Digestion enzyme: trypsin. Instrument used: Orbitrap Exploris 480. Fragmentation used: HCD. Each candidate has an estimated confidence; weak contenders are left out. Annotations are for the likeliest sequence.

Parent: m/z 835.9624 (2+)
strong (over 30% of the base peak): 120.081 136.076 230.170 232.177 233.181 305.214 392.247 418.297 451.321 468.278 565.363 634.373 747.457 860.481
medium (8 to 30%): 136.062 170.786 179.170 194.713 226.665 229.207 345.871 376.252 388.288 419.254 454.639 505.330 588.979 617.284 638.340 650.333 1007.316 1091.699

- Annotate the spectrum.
  whole tag: 305.214
b1: 392.247
y1: 451.321
b2: 505.330
y2: 565.363
b3: 634.373
b4: 747.457
y5-CH4SO: 860.481

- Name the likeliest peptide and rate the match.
  (+304.21)-SIELPM(+15.99)DNK(+304.21)
Assignment confidence: 0.99

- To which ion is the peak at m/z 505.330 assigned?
  The signal at m/z 505.330 corresponds to b2, namely the first 2 residues (SI), charge 1+.

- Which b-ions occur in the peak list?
  b1, b2, b3 and b4.

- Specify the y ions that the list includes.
  y1 and y2.